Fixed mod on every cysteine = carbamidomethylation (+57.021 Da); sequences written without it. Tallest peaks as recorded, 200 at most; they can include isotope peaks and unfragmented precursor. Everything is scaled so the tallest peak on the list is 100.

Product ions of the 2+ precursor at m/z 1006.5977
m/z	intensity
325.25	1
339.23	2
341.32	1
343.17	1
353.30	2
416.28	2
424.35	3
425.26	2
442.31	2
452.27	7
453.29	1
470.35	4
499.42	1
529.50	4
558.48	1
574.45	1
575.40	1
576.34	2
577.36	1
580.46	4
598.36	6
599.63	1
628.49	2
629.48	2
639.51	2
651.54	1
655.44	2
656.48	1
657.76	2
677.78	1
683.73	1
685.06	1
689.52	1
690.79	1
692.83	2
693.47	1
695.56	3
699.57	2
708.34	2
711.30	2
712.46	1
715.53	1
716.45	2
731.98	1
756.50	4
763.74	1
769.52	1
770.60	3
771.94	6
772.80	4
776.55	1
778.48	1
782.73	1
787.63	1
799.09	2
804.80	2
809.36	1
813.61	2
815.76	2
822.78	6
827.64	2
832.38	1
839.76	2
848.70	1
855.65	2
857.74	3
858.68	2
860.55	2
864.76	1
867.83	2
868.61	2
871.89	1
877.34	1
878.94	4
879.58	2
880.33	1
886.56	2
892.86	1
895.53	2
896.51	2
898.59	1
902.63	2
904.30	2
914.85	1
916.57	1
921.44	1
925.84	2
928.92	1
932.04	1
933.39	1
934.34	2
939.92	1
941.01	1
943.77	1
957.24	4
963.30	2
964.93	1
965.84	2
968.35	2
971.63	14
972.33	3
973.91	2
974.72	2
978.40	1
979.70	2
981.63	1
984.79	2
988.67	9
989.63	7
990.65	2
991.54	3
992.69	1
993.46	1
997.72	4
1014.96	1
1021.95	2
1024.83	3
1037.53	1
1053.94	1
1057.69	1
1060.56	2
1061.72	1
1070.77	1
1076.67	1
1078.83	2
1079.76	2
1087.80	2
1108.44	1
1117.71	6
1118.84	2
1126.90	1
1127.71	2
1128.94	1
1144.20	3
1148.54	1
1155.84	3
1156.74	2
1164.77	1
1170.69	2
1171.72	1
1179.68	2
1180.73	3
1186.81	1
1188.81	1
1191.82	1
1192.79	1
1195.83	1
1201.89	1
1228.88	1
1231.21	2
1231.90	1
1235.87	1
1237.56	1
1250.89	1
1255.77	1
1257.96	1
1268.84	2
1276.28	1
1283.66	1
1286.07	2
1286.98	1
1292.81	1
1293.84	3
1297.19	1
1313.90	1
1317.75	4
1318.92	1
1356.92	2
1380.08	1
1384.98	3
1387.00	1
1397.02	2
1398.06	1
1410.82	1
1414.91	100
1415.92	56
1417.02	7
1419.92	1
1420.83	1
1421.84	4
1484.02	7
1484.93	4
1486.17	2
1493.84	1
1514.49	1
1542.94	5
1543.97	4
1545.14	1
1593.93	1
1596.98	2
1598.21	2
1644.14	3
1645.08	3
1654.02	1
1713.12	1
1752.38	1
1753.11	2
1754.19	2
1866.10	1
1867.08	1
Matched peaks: 529.50 is y5 | 770.60 is y8 | 857.74 is y9 | 988.67 is y10 | 1117.71 is y11 | 1317.75 is y13 | 1414.91 is y14 | 1542.94 is y15 | 771.94 is y15^2 | 1644.14 is y16 | 822.78 is y16^2 | 957.24 is y19^2 | 470.35 is b5 | 598.36 is b6 | 695.56 is b7 | 895.53 is b9 | 1155.84 is b11 | 1484.02 is b15 | 971.63 is y10-NH3 | 452.27 is b5-H2O | 580.46 is b6-H2O | 442.31 is a5 | 997.72 is parent-H2O^2 | 453.29 is b5-H2O M+1 | 858.68 is y9 M+1 | 1118.84 is y11 M+1 | 1156.74 is b11 M+1 | 1318.92 is y13 M+1 | 1415.92 is y14 M+1 | 1484.93 is b15 M+1 | 1543.97 is y15 M+1 | 1645.08 is y16 M+1
Best hit: VGVLTKPSLEMSAAVLGVLK [99%]
Mods: none; Formula: C91H162N22O26S; Matched intensity: 51%; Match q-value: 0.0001; Residues the ladder does not order: G2-L4, S8-L9, A13-V15, L16-K20

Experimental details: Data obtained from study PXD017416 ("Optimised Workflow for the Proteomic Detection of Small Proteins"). The sample is from Bacillus subtilis subsp. subtilis str. 168. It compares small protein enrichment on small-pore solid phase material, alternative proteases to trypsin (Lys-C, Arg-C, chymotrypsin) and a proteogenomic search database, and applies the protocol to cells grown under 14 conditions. Digestion: trypsin. Precursor fragmentation: CID. MS2 resolution: low (0.5 m/z tolerance).